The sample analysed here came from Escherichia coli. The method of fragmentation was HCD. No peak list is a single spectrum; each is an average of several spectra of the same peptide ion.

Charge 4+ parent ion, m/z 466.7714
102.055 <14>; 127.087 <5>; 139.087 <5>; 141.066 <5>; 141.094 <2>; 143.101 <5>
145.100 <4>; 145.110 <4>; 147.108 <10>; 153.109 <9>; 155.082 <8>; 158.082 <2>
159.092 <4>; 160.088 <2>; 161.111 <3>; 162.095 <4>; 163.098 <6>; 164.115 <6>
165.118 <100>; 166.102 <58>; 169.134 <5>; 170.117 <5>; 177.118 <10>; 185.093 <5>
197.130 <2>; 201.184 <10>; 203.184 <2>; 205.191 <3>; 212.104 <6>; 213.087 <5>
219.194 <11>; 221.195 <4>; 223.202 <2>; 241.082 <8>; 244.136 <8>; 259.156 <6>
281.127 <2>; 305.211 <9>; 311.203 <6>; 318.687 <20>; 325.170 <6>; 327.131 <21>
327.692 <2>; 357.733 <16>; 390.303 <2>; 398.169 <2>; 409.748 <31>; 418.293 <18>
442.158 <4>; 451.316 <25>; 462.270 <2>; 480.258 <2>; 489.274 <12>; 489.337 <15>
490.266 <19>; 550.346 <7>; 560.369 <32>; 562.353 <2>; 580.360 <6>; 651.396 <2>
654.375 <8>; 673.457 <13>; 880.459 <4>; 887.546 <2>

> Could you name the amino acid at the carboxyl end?
Lysine [K].

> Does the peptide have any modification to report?
Yes. What should be reported: an iTRAQ 8-plex tag on the N-terminus and an iTRAQ 8-plex tag on K13.

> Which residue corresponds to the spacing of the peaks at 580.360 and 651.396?
The observed gap, 71.036, agrees with the residue mass of alanine (A), 71.037.

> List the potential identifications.
[+304.2054]-LAALVDPGGDAEK[+304.2054]
Confidence in the match: 99%

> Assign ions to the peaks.
| m/z | ion |
|---|---|
| 451.316 | y1 +K[+304.2054] |
| 580.360 | y2 +E |
| 651.396 | y3 +A |
| 880.459 | y6 +GGD |
| 489.274 | y7^2 +P |
| 418.293 | b1 +[+304.2054]-L |
| 489.337 | b2 +A |
| 560.369 | b3 +A |
| 673.457 | b4 +L |
| 887.546 | b6 +VD |
| 562.353 | y2-H2O |
| 480.258 | y7-H2O^2 |
| 390.303 | a1 |
| 462.270 | precursor-H2O^4 |
| 212.104 | int(PGG) |
| 327.131 | int(DPGG) |
| 398.169 | int(PGGDA) |
| 102.055 | E immonium |
| 305.211 | intact tag |

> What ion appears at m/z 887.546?
Identity of m/z 887.546: b6 - the first 6 residues (LAALVD), charge 1+.